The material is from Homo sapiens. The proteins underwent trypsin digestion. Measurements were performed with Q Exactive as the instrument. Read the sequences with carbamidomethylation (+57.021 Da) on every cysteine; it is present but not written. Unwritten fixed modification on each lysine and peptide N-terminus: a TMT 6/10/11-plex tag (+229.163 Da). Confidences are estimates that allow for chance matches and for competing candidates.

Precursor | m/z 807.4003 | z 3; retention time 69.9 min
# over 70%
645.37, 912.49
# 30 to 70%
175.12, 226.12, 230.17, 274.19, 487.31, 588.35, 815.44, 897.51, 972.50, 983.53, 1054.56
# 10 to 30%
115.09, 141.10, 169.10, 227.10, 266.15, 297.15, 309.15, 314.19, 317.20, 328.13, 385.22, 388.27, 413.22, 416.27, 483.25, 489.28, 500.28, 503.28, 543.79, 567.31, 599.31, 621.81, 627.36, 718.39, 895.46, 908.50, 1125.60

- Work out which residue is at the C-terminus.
  R, arginine.

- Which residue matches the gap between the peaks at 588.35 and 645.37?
  Gap 57.02: glycine (G), residue mass 57.02.

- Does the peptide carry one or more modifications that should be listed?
  Yes. Modification list: oxidation on M7 and phosphorylation on T8.

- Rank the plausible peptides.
  SVATGPM(ox)T(ph)PQAAAPPAFPEVR
P(correct): 0.99
Alternative assignments: -

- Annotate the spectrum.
    141.10 internal AP-CO
  169.10 internal AP
  175.12 y1
  226.12 internal PQ
  227.10 internal PE
  230.17 intact tag
  266.15 internal APP
  274.19 y2
  297.15 internal PQA
  317.20 b1
  385.22 y3-H2O
  388.27 a2
  413.22 internal PPAF
  416.27 b2
  483.25 y4-NH3
  487.31 b3
  500.28 y4
  588.35 b4
  627.36 b5-H2O
  645.37 b5
  718.39 y6
  815.44 y7
  895.46 y8-NH3
  912.49 y8
  972.50 b8-H3PO4
  983.53 y9
  1054.56 y10
  1125.60 y11

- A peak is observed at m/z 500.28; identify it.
  For m/z 500.28, the assignment is y4: the last 4 residues (PEVR), charge 1+.

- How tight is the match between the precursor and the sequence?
  Error -0.8 ppm vs. calculated m/z 807.4009.